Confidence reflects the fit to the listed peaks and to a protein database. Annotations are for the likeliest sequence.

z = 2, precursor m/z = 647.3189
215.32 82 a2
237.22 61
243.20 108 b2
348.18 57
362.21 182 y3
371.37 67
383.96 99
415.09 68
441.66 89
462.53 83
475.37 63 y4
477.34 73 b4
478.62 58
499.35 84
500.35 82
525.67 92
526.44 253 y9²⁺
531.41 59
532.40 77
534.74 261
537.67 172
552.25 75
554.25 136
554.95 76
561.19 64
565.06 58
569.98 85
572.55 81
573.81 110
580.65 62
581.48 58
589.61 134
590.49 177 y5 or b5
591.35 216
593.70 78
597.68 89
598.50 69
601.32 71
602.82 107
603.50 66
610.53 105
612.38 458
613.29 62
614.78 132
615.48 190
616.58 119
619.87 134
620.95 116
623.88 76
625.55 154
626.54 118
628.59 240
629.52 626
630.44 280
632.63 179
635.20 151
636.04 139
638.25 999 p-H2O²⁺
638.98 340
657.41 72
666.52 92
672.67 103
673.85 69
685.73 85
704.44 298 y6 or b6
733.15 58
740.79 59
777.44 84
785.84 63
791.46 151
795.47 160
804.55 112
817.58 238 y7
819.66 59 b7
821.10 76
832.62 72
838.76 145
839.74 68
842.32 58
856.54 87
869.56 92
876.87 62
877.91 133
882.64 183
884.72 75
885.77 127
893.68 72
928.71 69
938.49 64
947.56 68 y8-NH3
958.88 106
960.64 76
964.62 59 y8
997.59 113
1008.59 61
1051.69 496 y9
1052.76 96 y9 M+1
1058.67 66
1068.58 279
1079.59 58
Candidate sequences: {"IESM[Oxidation]LNDINTK": "high, 98%"}
Calculated mass: 1292.6282 Da; Precursor error: -3.8 ppm; Matched intensity: 25%; Bond coverage: 5 of 10; Organism: Staphylococcus aureus; Precursor neutral mass: 1292.623 Da; Order taken from the database: I1-E2, L5-D7, N9-K11

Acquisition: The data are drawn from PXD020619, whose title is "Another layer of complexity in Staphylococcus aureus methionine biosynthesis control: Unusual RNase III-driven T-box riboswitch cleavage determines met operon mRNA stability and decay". The biological source of the sample is Staphylococcus aureus subsp. aureus str. Newman. Recorded for this sample: strain: Newman; material: cells; medium: chemically defined medium without methionine; treatment: methionine addition after methionine deprivation; dose: 10 mM methionine; time: 60 min after methionine addition; method: Orbitrap Elite, label-free. Proteolysis was carried out with trypsin. Peptide fragmentation: CID. Expect fragment mass errors of up to 0.5 m/z.